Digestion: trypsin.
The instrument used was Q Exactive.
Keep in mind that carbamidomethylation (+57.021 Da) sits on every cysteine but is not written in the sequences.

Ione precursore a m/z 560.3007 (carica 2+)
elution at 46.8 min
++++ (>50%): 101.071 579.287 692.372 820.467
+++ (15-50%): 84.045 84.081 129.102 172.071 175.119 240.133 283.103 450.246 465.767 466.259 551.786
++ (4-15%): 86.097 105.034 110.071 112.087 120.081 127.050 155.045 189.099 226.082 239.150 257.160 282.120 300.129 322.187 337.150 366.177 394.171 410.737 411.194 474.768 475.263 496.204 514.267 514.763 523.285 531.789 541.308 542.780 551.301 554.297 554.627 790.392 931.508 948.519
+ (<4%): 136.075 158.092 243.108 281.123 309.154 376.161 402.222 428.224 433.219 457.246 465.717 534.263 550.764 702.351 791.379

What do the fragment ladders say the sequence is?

The precursor at m/z 560.3007, charge 2+, has a neutral mass of 1118.587 Da.

y series, read from the C-terminus, beginning at water plus a proton (19.018):
y1 175.119: +156.101 = R
y2 322.187: +147.068 = F
y3 450.246: +128.059 = Q
y4 579.287: +129.041 = E
y5 692.372: +113.085 = L/I
y6 820.467: +128.095 = K
y7 948.519: +128.052 = Q
Intact peptide (MH+) less the final y ion: 171.08 = maybe G + N; order not shown

The b ladder begins at 1.007 (a proton) and is read from the N-terminus:
b2 172.071: +171.064 = maybe G + N; order not shown
b3 300.129: +128.058 = Q
b4 428.224: +128.095 = K
b5 541.308: +113.084 = L/I

Partial sequence: [171.064 Da]QKLEQFR. L stands for leucine or isoleucine, which have the same mass.

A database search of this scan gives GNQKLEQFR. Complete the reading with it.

The gap of 171.064 is GN, calculated 171.064.
The whole peptide comes to 1118.583 Da, against 1118.587 measured.

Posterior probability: 99%
Peak assignments: {"175.12": "y1", "322.19": "y2", "450.25": "y3", "579.29": "y4", "692.37": "y5", "820.47": "y6", "410.74": "y6 2+", "948.52": "y7", "474.77": "y7 2+", "531.79": "y8 2+", "172.07": "b2", "300.13": "b3", "428.22": "b4", "541.31": "b5", "158.09": "y1-NH3", "433.22": "y3-NH3", "402.22": "y6-NH3 2+", "155.05": "b2-NH3", "282.12": "b3-H2O", "283.10": "b3-NH3", "411.19": "b4-NH3", "551.79": "p-NH3 2+", "243.11": "int NQ", "257.16": "int QK", "84.05": "imm E-H2O", "84.08": "imm K-NH3", "86.10": "imm L/I", "101.07": "imm Q", "112.09": "imm R-NH3", "120.08": "imm F"}